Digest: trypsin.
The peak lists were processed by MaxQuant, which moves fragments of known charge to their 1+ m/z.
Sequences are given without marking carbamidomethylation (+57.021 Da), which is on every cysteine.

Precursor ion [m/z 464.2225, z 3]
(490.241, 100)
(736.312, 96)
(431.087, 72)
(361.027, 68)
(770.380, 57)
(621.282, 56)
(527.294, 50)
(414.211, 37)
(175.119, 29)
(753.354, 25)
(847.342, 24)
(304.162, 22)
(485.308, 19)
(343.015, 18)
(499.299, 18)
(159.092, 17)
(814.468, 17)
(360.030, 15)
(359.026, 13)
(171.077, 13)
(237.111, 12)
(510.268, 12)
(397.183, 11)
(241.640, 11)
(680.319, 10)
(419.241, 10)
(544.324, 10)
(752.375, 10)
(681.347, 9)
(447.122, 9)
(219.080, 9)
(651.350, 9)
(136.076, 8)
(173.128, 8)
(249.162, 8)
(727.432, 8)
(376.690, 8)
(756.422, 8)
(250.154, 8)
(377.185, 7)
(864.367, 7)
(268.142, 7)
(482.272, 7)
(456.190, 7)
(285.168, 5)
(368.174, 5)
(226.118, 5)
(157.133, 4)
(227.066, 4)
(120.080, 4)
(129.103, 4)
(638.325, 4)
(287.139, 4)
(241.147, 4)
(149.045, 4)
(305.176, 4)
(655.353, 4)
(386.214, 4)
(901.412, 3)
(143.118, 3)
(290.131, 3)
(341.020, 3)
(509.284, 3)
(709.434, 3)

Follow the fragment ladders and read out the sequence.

Neutral precursor mass: 1389.646 Da, from m/z 464.2225 at charge 3+.

The y ions, taken from the C-terminus, build up from water plus a proton (19.018):
y1 175.119: +156.101 = R
y2 304.162: +129.043 = E
y3 490.241: +186.079 = W
y4 621.282: +131.041 = M
y5 736.312: +115.030 = D
y6 864.367: +128.055 = Q
Last y ion to whole peptide (MH+): 526.29 = a gap, left open

b series from the N-terminal end, starting value H+ (1.007):
b2 285.168: +284.161 = tentatively Q + R, order unknown
b3 414.211: +129.043 = E
b4 527.294: +113.083 = L/I
b5 655.353: +128.059 = Q
b6 770.380: +115.027 = D
b7 901.412: +131.032 = M
MH+ minus water minus the last b ion: 471.23 = a gap, left open

Combined: <284.161>ELQDMWER. These steps give only the mass of each gap. Any L could be I.

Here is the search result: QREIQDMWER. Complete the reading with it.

284.161 Da is QR, whose residues add up to 284.160.
Total: 1389.646 Da calculated, 1389.646 Da from the precursor.

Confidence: 0.99
Fragment annotation: 159.092 Imm-W, 175.119 y1, 237.111 y3-NH3 2+, 268.142 b2-NH3, 285.168 b2, 287.139 y2-NH3, 304.162 y2, 376.690 b6-H2O 2+, 377.185 b6-NH3 2+, 386.214 a3, 397.183 b3-NH3, 414.211 b3, 490.241 y3, 499.299 a4, 509.284 b4-H2O, 510.268 b4-NH3, 527.294 b4, 621.282 y4, 638.325 b5-NH3, 655.353 b5, 736.312 y5, 752.375 b6-H2O, 753.354 b6-NH3, 770.380 b6, 847.342 y6-NH3, 864.367 y6, 901.412 b7